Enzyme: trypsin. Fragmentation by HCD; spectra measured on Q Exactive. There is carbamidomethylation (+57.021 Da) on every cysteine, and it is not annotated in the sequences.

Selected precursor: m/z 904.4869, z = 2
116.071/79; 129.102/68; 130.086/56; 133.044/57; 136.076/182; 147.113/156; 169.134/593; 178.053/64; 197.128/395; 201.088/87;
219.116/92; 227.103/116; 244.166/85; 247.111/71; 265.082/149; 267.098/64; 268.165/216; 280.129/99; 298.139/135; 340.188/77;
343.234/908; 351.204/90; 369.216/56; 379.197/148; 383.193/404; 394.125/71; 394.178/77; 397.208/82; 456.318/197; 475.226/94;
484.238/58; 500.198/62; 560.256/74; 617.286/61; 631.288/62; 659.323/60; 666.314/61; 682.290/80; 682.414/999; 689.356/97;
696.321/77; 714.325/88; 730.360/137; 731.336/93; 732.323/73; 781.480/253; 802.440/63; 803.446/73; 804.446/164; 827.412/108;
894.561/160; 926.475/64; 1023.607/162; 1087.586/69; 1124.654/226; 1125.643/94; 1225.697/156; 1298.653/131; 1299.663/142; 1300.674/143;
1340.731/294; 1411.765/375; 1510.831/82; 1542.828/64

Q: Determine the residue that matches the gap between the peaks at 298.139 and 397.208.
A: Gap 99.069: valine (V), residue mass 99.068.

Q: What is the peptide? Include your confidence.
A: EAPVADTTEIVPEIPVK
Est. probability: 99%

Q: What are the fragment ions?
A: 129.102 = y1-H2O | 130.086 = y1-NH3 | 147.113 = y1 | 169.134 = int. PV-CO | 197.128 = int. PV | 201.088 = b2 | 227.103 = int. PE | 268.165 = int. APV | 280.129 = b3-H2O | 298.139 = b3 | 340.188 = int. PEI | 343.234 = y3 | 379.197 = b4-H2O | 383.193 = int. PVAD | 397.208 = b4 | 456.318 = y4 | 484.238 = int. PVADT | 666.314 = b7-H2O | 682.414 = y6 | 781.480 = y7 | 804.446 = y15²⁺ | 894.561 = y8 | 1023.607 = y9 | 1124.654 = y10 | 1225.697 = y11 | 1340.731 = y12 | 1411.765 = y13 | 1510.831 = y14

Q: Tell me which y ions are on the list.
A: y1, y3, y4, y6, y7, y8, y9, y10, y11, y12, y13, y14 and y15.